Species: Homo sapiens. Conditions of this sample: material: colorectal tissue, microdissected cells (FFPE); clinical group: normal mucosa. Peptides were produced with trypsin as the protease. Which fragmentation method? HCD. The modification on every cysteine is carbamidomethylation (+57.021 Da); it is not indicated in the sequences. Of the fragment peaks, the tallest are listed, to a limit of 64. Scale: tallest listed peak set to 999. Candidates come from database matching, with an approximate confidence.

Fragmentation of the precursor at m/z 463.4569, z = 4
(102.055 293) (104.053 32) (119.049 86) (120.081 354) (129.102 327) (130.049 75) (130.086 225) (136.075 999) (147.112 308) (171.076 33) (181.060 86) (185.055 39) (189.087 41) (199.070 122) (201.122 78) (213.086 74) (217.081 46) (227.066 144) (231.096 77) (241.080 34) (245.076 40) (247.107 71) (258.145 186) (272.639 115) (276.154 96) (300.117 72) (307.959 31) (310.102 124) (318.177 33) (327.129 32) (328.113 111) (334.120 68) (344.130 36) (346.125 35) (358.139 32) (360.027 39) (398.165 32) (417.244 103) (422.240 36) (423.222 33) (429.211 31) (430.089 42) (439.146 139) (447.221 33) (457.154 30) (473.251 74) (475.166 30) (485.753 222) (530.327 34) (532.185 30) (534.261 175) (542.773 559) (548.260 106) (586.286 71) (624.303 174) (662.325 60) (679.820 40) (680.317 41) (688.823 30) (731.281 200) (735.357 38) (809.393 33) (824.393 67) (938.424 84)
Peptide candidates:
1. EDTEEYNLRDYFEK (99%)
Elemental formula: C81H115N19O31
Precursor mass error: -1.2 ppm
Explained intensity: 67%
Protein's organism: Homo sapiens
Order taken from the database: E1-D2, R9-D10
Assignments: 147.112 y(1), 276.154 y(2), 423.222 y(3), 586.286 y(4), 429.211 y(6)^2, 485.753 y(7)^2, 542.773 y(8)^2, 624.303 y(9)^2, 688.823 y(10)^2, 245.076 b(2), 346.125 b(3), 475.166 b(4), 129.102 y(1)-H2O, 130.086 y(1)-NH3, 258.145 y(2)-H2O, 534.261 y(8)-NH3^2, 679.820 y(10)-H2O^2, 680.317 y(10)-NH3^2, 227.066 b(2)-H2O, 328.113 b(3)-H2O, 457.154 b(4)-H2O, 102.055 a(1), 217.081 a(2), 213.086 int. TE-H2O, 231.096 int. TE, 120.081 F immonium, 136.075 Y immonium